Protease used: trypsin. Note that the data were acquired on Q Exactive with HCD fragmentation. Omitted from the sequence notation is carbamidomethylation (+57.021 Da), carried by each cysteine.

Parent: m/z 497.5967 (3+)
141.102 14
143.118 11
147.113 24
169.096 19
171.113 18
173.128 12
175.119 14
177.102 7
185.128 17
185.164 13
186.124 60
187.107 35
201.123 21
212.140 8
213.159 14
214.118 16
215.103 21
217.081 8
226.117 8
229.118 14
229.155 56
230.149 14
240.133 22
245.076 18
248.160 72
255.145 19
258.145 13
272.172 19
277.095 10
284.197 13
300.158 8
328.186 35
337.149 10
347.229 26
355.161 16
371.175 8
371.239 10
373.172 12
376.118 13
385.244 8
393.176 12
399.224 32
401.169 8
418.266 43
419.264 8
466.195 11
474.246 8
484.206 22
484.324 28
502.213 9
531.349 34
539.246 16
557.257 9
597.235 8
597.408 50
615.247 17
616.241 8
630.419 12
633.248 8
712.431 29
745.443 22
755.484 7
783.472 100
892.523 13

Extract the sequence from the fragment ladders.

The precursor sits at m/z 497.5967 with charge 3+, so the neutral mass is 1489.768 Da.

y ladder (C-terminus first), start = water + proton (19.018):
y1 147.113: +128.095 = K
y2 248.160: +101.047 = T
y3 347.229: +99.069 = V
y4 418.266: +71.037 = A
y5 531.349: +113.083 = L/I
y6 630.419: +99.070 = V
y7 745.443: +115.024 = D
From: last y ion; to: whole peptide (MH+); difference: 745.33 = a gap (residues unknown)

b ions, from the N-terminus, starting at a proton (1.007):
b2 258.145: +257.138 = a gap consistent with E + K, or R + T
b3 373.172: +115.027 = D
b4 502.213: +129.041 = E

b 502.213 plus y 745.443 differs from the neutral mass plus two protons by 244.13 = a gap consistent with F + P, or L/I + M

Putting the steps together: [257.138 Da]DE[244.13 Da]DVLAVTK. This is not a full sequence. I and L are not distinguished.

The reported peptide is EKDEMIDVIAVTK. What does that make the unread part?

- EK: calculated 257.138, observed 257.138
- MI: calculated 244.125, observed 244.13
Peptide mass: 1489.770 Da (calculated).

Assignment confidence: 99%
Assigned peaks:
* 248.160 = y2
* 418.266 = y4
* 328.186 = internal IDV
* 531.349 = y5
* 399.224 = internal DVIA
* 347.229 = y3
* 147.113 = y1
* 484.206 = b4-H2O
* 240.133 = b2-H2O
* 745.443 = y7
* 201.123 = y4-NH3++
* 615.247 = b5-H2O
* 355.161 = b3-H2O
* 230.149 = a2
* 284.197 = internal VIA
* 376.118 = internal DEM
* 258.145 = b2
* 373.172 = b3
* 630.419 = y6
* 502.213 = b4
* 385.244 = internal IAVT